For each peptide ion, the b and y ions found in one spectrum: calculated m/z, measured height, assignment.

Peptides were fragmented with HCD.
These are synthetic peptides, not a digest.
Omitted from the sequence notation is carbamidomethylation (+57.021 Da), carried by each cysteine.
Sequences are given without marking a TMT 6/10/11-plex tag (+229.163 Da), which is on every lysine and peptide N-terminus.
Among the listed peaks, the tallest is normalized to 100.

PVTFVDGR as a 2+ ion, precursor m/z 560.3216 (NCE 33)
175.119 -> 5 y1
232.140 -> 100 y2
347.167 -> 2 y3
426.291 -> 7 b2
527.339 -> 7 b3
593.304 -> 1 y5
674.407 -> 8 b4
694.352 -> 3 y6
773.476 -> 5 b5
793.420 -> 2 y7
888.503 -> 34 b6
945.524 -> 2 b7

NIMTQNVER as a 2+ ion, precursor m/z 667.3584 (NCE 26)
175.119 -> 100 y1
344.213 -> 52 b1
403.230 -> 4 y3
457.297 -> 36 b2
517.273 -> 8 y4
588.338 -> 38 b3
689.385 -> 22 b4
746.379 -> 24 y6
817.444 -> 21 b5
877.420 -> 51 y7
931.487 -> 32 b6
990.504 -> 39 y8
1030.555 -> 37 b7
1159.598 -> 89 b8

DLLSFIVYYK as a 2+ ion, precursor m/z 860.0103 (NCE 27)
345.197 -> 52 b1
376.276 -> 77 y1
458.281 -> 69 b2
539.339 -> 57 y2
571.365 -> 78 b3
658.397 -> 54 b4
702.402 -> 100 y3
801.471 -> 87 y4
805.466 -> 62 b5
914.555 -> 51 y5
918.550 -> 49 b6
1017.618 -> 56 b7
1061.623 -> 34 y6
1148.655 -> 56 y7
1261.739 -> 30 y8